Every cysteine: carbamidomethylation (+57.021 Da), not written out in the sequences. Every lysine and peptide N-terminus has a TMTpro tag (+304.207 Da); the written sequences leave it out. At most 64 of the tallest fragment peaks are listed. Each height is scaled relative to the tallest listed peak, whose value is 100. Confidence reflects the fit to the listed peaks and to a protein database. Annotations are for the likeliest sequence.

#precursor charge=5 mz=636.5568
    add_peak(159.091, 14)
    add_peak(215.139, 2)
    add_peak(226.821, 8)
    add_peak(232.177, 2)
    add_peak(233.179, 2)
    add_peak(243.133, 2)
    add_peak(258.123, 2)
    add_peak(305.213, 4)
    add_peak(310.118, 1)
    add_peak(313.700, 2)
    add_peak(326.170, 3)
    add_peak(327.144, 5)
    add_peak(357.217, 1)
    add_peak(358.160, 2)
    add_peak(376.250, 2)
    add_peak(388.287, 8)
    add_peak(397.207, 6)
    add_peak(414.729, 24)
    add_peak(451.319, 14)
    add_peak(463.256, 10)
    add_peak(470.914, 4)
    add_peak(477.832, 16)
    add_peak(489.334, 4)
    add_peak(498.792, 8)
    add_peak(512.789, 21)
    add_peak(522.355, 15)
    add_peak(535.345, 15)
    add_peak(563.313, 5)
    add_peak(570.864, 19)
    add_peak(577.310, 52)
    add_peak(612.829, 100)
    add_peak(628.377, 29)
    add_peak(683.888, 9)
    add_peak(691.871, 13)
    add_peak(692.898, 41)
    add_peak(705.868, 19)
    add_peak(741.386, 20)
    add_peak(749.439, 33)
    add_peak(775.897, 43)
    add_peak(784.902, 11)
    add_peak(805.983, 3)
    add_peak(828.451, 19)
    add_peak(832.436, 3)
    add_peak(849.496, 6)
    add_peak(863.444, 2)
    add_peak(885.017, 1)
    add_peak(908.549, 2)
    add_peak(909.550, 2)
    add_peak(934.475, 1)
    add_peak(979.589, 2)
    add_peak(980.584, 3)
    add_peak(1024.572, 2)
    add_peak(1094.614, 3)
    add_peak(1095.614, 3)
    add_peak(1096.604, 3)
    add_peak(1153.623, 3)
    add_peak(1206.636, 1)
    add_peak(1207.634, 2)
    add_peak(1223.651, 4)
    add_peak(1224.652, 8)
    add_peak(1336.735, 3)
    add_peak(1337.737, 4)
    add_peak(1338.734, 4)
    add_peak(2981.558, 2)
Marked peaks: immonium W 159.091, int(IE-CO) 215.139, int(IE) 243.133, int(AW) 258.123, cleaved tag 305.213, b3++ 313.700, int(PVE) 326.170, b4++ 357.217, int(IED) 358.160, b1+ 376.250, int(PVEA) 397.207, b5++ 414.729, y1+ 451.319, b6++ 463.256, y3++ 477.832, b2+ 489.334, b7++ 512.789, y2+ 522.355, y4++ 535.345, y5++ 570.864, b8++ 577.310, b9++ 612.829, y6++ 628.377, y7-H2O++ 683.888, y7++ 692.898, b10++ 705.868, b11++ 741.386, y8++ 749.439, b12-H2O++ 775.897, b12++ 784.902, y9++ 805.983, b5+ 828.451, b13-H2O++ 832.436, y10++ 849.496, y11++ 885.017, b7+ 1024.572, b8+ 1153.623, b9-H2O+ 1206.636, b9-H2O+ isotope 1207.634, b9+ 1224.652
Sequence: ALHSDPVEAWASIIEDADKAK
Assignment confidence: secure, 99%
Modifications: only the fixed ones | Elemental formula: C124[13C]21H231N29[15N]6O43 | Precursor mass error: -0.5 ppm | Intensity explained: 86% | Backbone bonds with an ion: 20 of 20 | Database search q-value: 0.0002 | Neutral mass: 3177.748 Da | Residues whose order the peaks leave open: none

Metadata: Enzyme: trypsin. These spectra were measured on Orbitrap Fusion Lumos.